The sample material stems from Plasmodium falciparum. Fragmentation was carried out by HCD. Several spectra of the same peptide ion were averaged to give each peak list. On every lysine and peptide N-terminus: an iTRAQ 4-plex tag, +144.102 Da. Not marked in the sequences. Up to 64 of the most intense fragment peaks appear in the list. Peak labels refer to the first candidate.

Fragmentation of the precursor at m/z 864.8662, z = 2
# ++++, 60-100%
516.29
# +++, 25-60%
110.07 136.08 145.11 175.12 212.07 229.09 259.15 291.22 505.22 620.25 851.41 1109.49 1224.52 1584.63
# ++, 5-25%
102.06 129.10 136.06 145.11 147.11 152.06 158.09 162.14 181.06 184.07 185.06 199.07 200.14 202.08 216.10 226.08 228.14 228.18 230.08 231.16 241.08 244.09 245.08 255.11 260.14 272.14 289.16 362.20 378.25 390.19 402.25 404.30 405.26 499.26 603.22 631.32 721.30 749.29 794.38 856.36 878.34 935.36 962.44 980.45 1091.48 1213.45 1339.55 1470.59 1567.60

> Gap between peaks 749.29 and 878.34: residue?
Observed difference: 129.05. Matching residue: glutamate (E). Residue mass: 129.04.

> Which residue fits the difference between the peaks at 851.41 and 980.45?
For a gap of 129.04, the match is glutamate (E), with residue mass 129.04.

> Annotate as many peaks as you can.
175.12 = y1, 289.16 = y2, 402.25 = y3, 516.29 = y4, 631.32 = y5, 794.38 = y6, 851.41 = y7, 980.45 = y8, 1109.49 = y9, 1224.52 = y10, 1339.55 = y11, 1470.59 = y12, 259.15 = b1, 390.19 = b2, 505.22 = b3, 620.25 = b4, 749.29 = b5, 878.34 = b6, 935.36 = b7, 1213.45 = b9, 158.09 = y1-NH3, 272.14 = y2-NH3, 499.26 = y4-NH3, 962.44 = y8-H2O, 1091.48 = y9-H2O, 603.22 = b4-NH3, 231.16 = a1, 362.20 = a2, 721.30 = a5, 856.36 = precursor-NH3++, 200.14 = internal-NI-CO, 202.08 = internal-DN-CO, 228.14 = internal-NI, 230.08 = internal-DN, 245.08 = internal-DE, 102.06 = E immonium, 136.08 = Y immonium, 145.11 = whole tag

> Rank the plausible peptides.
NMDDEEGYDNINR
Reliability: 99%

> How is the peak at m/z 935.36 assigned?
The peak at m/z 935.36 is assigned to b7, which represents the first 7 residues (NMDDEEG), charge 1+.

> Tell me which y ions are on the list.
y1, y2, y3, y4, y5, y6, y7, y8, y9, y10, y11 and y12.

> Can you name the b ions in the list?
b1, b2, b3, b4, b5, b6, b7 and b9.